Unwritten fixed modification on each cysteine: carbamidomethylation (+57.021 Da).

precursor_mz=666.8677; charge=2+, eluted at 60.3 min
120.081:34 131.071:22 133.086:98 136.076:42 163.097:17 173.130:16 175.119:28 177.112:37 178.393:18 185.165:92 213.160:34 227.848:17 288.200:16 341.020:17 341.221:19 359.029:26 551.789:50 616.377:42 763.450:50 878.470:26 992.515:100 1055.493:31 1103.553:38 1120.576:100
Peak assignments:
y1 +R 175.12
y2 +L 288.20
y5 +NTL 616.38
y6 +F 763.45
y7 +D 878.47
y8 +N 992.52
y9 +Q 1120.58
b2 +LV 213.16
b3 +Q 341.22
y9-NH3 1103.55
y9-H2O^2 551.79
a2 185.17
F immonium 120.08
Ranking:
- LVQNDFNTLLR - 99%
Formula: C59H97N17O18
Calculated mass: 1331.7197 Da
Intensity explained: 65%
Cleavages seen: 7 of 10
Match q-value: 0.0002
Protein: DNA, SC001 (AO090001000406, Q2UND8)
Taxon: Aspergillus oryzae
Neutral mass: 1331.721 Da
Residues whose order the peaks leave open: L1-V2, N7-L9

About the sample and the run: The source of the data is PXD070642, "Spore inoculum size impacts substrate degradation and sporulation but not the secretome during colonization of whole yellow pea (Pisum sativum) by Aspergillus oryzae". The study's record names Lathyrus oleraceus and Aspergillus oryzae RIB40. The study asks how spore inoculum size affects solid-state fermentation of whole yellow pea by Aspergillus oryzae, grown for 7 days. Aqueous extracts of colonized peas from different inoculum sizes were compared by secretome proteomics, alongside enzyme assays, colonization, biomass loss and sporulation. Sample details: material: aqueous extract of colonized pea; time: 7 days; medium: whole yellow pea (solid-state fermentation). enzyme=trypsin. Instrument = Orbitrap Exploris 480.